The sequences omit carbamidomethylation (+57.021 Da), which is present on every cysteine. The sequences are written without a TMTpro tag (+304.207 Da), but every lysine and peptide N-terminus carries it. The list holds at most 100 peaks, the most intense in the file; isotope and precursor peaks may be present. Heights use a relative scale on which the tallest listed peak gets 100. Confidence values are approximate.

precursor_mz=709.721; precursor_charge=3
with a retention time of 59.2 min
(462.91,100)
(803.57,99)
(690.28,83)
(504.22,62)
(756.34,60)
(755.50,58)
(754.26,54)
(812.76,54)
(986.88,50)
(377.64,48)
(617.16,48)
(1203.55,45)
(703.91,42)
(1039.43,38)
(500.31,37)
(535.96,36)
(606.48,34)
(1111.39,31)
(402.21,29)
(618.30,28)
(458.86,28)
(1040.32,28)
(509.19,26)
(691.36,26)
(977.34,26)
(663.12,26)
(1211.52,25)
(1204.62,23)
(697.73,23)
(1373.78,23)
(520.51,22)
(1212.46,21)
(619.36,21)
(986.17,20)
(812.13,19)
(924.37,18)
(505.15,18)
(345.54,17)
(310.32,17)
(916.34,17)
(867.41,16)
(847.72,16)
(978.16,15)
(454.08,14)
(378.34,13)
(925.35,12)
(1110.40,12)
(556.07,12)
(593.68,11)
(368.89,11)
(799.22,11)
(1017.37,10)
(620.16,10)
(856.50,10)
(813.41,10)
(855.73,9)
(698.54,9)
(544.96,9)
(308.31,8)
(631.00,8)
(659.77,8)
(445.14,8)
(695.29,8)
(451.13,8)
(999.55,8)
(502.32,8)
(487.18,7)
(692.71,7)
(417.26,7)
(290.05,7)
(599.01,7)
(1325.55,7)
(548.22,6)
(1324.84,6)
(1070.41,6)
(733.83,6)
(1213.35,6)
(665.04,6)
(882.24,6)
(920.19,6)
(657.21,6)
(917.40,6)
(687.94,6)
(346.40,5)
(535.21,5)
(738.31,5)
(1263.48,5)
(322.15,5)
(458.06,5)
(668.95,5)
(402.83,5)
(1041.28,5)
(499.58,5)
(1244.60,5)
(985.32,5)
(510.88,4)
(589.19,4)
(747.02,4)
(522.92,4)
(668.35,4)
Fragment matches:
m/z 417.26: y3 +QNR
m/z 504.22: y4 +S
m/z 617.16: y5 +L
m/z 754.26: y6 +H
m/z 377.64: y6++
m/z 867.41: y7 +L
m/z 924.37: y8 +G
m/z 462.91: y8++
m/z 1039.43: y9 +N[Deamidated]
m/z 520.51: y9++
m/z 1110.40: y10 +A
m/z 556.07: y10++
m/z 1211.52: y11 +T
m/z 606.48: y11++
m/z 663.12: y12++ +L
m/z 548.22: b2 +EN
m/z 690.28: b4 +AA
m/z 916.34: b6 +LL
m/z 1017.37: b7 +T
m/z 544.96: b8++ +A
m/z 1203.55: b9 +N[Deamidated]
m/z 631.00: b10++ +G
m/z 1373.78: b11 +L
m/z 756.34: b12++ +H
m/z 812.76: b13++ +L
m/z 920.19: b15++ +SQ
m/z 977.34: b16++ +N
m/z 487.18: y4-NH3
m/z 999.55: b7-H2O
m/z 535.96: b8-H2O++
m/z 803.57: b5 or b13-H2O++
m/z 703.91: prec-H2O+++
m/z 505.15: y4 iso1
m/z 691.36: b4 iso1
m/z 917.40: b6 iso1
m/z 925.35: y8 iso1
m/z 1040.32: y9 iso1
m/z 1204.62: b9 iso1
m/z 1212.46: y11 iso1
Proposed peptide: ENAALLTAN[Deamidated]GLHLSQNR
Reliability: confident, 99%
Competing matches: nothing close
PTMs: deamidation on N9; Monoisotopic mass: 2126.1405 Da; Share of listed intensity explained: 62%; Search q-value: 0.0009; Order taken from the database: E1-N2

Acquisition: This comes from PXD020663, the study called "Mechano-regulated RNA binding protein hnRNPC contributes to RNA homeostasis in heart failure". Sample origin: Homo sapiens. Proteins were digested with trypsin. The spectra come from Orbitrap Fusion Lumos, and fragmentation was by CID. Fragment tolerance: 0.5 m/z.